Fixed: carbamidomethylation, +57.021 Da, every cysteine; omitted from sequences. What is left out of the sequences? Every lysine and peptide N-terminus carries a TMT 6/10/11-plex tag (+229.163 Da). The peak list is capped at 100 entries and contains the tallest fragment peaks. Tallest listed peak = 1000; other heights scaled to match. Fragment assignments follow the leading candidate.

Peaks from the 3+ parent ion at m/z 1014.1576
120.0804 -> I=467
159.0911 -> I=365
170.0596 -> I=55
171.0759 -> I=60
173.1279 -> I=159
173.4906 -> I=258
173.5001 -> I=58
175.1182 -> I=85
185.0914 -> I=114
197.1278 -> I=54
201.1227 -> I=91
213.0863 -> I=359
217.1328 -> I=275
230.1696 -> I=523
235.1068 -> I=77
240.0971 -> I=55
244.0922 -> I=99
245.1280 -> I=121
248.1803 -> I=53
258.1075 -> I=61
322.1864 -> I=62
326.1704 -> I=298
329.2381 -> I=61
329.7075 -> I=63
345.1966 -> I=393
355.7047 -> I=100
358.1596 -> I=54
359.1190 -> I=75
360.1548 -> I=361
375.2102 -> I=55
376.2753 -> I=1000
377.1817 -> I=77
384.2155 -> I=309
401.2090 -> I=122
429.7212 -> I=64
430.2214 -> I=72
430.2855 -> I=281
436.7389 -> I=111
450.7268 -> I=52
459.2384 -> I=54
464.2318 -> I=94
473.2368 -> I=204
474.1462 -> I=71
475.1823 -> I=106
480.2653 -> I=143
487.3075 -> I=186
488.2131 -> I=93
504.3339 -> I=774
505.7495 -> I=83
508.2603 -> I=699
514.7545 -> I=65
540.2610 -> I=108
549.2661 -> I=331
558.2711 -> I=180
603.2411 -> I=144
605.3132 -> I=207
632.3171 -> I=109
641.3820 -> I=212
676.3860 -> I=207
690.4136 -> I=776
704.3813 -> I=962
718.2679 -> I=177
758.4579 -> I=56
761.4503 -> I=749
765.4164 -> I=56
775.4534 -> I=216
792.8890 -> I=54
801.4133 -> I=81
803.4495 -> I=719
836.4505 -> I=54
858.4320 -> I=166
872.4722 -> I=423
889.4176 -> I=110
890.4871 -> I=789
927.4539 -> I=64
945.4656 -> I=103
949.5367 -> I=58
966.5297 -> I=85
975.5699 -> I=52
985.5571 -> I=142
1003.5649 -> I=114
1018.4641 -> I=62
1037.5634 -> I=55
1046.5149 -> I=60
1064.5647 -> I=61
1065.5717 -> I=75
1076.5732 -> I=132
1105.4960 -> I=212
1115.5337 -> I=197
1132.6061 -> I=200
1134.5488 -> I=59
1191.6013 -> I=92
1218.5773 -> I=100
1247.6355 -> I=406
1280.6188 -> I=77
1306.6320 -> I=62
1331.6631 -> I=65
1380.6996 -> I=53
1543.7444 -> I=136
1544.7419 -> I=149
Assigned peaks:
376.2753: y1
504.3339: y2
690.4136: y3
761.4503: y4
1076.5732: y6
1191.6013: y7
1306.6320: y8
1218.5773: y18²⁺
345.1966: b1
508.2603: b2
605.3132: b3
704.3813: b4
803.4495: b5
890.4871: b6
1003.5649: b7
1132.6061: b8
1247.6355: b9
487.3075: y2-NH3
872.4722: b6-H2O
985.5571: b7-H2O
480.2653: a2
676.3860: a4
775.4534: a5
975.5699: a7
173.1279: internal-SI-CO
185.0914: internal-DP-CO
197.1278: internal-PV
201.1227: internal-SI
213.0863: internal-DP
217.1328: internal-PF-CO
244.0922: internal-DQ
245.1280: internal-PF
358.1596: internal-IED
359.1190: internal-DQD
360.1548: internal-DPF
474.1462: internal-DQDD
475.1823: internal-DPFD
488.2131: internal-PFDQ
603.2411: internal-PFDQD
718.2679: internal-PFDQDD
120.0804: imm F
159.0911: imm W
230.1696: cleaved tag
Call: DYPVVSIEDPFDQDDWEAWQK (near certain)
Mods: only the fixed ones
Chemical formula: C134[13C]8H200N28[15N]2O44
Explained intensity: 69%
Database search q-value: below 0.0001
From protein: phosphopyruvate hydratase (ENO1, A0A0B8RSY9)
Residues: 286-306
Species: Sus scrofa
Precursor neutral mass: 3039.451 Da

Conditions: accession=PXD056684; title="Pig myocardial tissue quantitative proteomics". The biological source of the sample is Sus scrofa domesticus. Sample details: strain: Large White; material: myocardial tissue. Digestion protease: trypsin. The peptide ions were fragmented by HCD; the mass spectrometer was Orbitrap Fusion.